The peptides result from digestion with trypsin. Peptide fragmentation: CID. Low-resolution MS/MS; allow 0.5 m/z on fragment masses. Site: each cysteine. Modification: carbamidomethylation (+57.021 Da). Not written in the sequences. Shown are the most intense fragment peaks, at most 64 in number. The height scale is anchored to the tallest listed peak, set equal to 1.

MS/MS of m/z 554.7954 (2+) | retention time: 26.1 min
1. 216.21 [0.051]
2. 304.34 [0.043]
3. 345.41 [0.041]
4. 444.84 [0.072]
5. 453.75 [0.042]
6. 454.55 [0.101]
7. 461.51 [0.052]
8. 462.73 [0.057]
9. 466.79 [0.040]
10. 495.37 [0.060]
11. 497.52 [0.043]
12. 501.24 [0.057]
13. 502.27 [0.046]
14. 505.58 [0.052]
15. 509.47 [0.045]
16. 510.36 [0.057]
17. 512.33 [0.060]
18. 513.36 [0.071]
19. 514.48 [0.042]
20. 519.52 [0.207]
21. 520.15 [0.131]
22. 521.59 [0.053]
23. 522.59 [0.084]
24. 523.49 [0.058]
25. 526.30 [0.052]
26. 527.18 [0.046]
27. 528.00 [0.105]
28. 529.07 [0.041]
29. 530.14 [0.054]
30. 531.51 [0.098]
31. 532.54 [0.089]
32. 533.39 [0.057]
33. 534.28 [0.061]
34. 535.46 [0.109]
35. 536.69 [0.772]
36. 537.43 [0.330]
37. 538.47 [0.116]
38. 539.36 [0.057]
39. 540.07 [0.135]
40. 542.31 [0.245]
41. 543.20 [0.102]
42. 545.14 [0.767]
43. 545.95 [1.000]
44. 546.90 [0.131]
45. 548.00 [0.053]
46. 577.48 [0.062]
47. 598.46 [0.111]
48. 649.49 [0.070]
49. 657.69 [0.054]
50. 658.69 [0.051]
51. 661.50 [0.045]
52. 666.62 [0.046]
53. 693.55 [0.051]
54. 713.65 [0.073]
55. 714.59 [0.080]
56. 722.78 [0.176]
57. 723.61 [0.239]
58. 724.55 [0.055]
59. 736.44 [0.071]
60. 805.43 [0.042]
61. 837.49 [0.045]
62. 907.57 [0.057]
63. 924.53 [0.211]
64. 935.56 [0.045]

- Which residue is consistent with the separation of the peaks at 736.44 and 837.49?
  A gap of 101.05 fits threonine (T), residue mass 101.05.

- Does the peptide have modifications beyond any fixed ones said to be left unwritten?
  No.

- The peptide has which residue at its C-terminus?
  Lysine (K).

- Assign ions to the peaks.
  649.49 = y6, 736.44 = y7, 837.49 = y8, 924.53 = y9, 519.52 = y10++, 545.95 = precursor-H2O++

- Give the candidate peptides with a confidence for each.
  ALSTSSTSLNK (firm)

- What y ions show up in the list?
  y6, y7, y8, y9 and y10.

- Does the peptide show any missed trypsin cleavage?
  The peptide contains none.